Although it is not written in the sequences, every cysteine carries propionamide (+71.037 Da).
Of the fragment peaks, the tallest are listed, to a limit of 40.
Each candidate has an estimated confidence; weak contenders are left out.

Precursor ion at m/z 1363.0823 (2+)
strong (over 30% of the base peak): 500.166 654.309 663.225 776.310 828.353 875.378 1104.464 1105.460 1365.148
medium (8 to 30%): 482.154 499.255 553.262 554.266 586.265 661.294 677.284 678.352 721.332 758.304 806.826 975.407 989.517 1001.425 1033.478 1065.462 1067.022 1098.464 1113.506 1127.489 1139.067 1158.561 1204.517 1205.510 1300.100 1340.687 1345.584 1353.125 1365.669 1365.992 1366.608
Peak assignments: 482.154 (b5-H2O), 500.166 (b5), 553.262 (y5), 654.309 (y6), 663.225 (b6), 758.304 (b7-H2O), 776.310 (b7), 828.353 (y7), 875.378 (b8), 1001.425 (b10-H2O), 1104.464 (y9), 1105.460 (y9 13C), 1113.506 (y19²⁺), 1205.510 (b11)
Candidates: {"[-17.0265]-QSDGEYLVSGWSETVEFCTGDYAK": 0.90}
Modified residues: cyclisation to pyroglutamate on the N-terminus
Chemical formula: C120H169N27O44S
Error: -1.4 ppm
Cleavages seen: 9 of 23
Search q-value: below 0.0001
Protein: Phytanoyl-CoA hydroxylase-interacting protein (PHYHIP, Q92561)
Residues: 94-117
Organism: Homo sapiens
Observed mass: 2724.150 Da

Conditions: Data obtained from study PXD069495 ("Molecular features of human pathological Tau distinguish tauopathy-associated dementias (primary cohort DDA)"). The sample material stems from Homo sapiens. Sample details: material: cerebral cortex; clinical group: chronic traumatic encephalopathy; extract: sarkosyl-insoluble fraction. Digested with trypsin. What were the spectra measured on? timsTOF Pro.